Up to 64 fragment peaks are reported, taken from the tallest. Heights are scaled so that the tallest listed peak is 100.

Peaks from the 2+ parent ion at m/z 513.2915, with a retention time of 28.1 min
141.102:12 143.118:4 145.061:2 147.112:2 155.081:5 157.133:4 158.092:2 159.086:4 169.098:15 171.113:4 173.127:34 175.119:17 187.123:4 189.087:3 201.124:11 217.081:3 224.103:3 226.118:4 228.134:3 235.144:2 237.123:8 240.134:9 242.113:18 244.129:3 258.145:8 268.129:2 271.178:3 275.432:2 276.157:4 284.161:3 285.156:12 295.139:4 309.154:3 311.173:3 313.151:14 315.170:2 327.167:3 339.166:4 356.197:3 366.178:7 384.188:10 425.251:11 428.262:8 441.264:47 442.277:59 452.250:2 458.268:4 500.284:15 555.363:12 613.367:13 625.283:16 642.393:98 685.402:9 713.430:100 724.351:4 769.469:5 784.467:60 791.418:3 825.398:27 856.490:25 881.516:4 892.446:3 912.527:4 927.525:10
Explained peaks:
175.119 y1
442.277 y4
555.363 y5
642.393 y6
713.430 y7
784.467 y8
881.516 y9
441.264 y9^2+
145.061 b2
242.113 b3
313.151 b4
384.188 b5
158.092 y1-NH3
271.178 y2-NH3
425.251 y4-NH3
224.103 b3-H2O
295.139 b4-H2O
366.178 b5-H2O
285.156 a4
141.102 int. PA-CO
143.118 int. GL-CO
155.081 int. GP
169.098 int. PA
171.113 int. GL
173.127 int. SL-CO
201.124 int. SL
226.118 int. GPA
240.134 int. PAA
327.167 int. PAAS
Proposed sequence: SGPAASLPGLR 99%
Modified residues: none; Error: +1.9 ppm; Share of listed intensity explained: 73%; Cleavages seen: 7 of 10; Order taken from the database: S1-G2, P8-L10

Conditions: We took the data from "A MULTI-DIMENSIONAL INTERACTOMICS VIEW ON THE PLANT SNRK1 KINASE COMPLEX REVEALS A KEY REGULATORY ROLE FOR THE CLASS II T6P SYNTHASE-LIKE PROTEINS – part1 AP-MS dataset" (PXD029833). organism=Arabidopsis thaliana. Digestion was done with trypsin.